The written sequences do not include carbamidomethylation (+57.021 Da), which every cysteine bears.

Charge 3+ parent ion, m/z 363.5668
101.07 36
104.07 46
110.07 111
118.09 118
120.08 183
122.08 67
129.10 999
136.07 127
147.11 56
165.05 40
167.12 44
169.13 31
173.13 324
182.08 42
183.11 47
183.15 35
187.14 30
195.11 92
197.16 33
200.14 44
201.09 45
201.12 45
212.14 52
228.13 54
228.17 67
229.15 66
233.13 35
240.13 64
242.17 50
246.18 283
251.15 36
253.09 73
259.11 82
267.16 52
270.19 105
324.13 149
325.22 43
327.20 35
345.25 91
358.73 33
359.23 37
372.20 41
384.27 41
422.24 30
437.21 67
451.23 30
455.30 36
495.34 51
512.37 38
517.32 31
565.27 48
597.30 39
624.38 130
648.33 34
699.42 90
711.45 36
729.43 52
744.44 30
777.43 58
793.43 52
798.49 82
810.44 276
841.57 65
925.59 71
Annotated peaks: 118.09 [y1 +V], 246.18 [y2 +K], 345.25 [y3 +V], 173.13 [y3 2+], 195.11 [b3 2+ +KM[Oxidation]L], 517.32 [b4 +K], 744.44 [b6 +NL], 228.17 [y2-H2O], 229.15 [y2-NH3], 212.14 [b2-CH4SO], 259.11 [b2-NH3], 325.22 [b3-CH4SO], 372.20 [b3-NH3], 327.20 [internal NLV], 455.30 [internal KNLV]
Possible peptides:
* KM[Oxidation]LKNLVKV (prob. 99%)
Chemical formula: C49H93N13O12S | Matched intensity: 26% | Backbone bonds with an ion: 5 of 8 | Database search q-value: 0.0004 | Protein: Tumor necrosis factor alpha-induced protein 8-like protein 1 (TNFAIP8L1, Q8WVP5) | Residues: 58-66 | Neutral mass: 1087.679 Da

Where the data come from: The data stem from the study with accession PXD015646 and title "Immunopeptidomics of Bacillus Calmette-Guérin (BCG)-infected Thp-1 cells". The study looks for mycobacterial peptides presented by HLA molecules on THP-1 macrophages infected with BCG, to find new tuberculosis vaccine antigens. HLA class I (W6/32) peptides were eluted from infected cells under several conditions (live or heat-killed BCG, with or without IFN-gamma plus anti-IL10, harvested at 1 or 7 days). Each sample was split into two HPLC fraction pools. The peptides were not produced by a protease digestion step. Measurements were performed with Orbitrap Fusion Lumos as the instrument.